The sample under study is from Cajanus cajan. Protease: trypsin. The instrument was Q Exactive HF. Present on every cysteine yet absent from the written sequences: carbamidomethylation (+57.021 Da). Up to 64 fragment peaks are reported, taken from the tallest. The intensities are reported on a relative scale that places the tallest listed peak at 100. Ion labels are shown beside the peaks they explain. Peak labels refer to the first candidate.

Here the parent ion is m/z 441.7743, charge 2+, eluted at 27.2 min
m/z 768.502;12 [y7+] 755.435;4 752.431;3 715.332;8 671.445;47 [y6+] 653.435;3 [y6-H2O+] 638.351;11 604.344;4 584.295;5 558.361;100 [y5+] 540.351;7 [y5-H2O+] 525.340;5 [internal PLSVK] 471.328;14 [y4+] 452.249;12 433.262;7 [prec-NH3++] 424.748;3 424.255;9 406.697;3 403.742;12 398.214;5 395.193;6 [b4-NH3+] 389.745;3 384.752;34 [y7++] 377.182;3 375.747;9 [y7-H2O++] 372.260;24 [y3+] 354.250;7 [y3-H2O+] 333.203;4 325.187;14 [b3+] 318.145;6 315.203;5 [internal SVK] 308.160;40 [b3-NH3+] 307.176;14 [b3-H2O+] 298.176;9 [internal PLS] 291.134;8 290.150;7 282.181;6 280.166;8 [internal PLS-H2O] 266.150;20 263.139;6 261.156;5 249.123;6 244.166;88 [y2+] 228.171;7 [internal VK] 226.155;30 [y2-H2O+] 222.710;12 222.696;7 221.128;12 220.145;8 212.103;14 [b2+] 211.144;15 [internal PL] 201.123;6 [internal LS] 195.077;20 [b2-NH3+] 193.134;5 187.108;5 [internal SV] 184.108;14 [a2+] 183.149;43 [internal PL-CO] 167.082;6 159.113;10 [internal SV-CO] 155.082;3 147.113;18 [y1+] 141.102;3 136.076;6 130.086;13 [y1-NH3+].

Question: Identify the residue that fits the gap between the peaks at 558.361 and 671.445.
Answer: With a residue mass of 113.084, leucine or isoleucine (L/I) matches the gap of 113.084.

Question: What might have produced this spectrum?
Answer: NPLSVKPK
P(correct): 99%

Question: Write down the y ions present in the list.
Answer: y1, y2, y3, y4, y5, y6 and y7.

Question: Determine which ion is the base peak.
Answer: Identity of m/z 558.361: y5+ - the last 5 residues (SVKPK), charge 1+.

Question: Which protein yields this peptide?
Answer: Protein CHLORORESPIRATORY REDUCTION 6, chloroplastic (KK1_003616, A0A151SRE1), residues 104 to 111.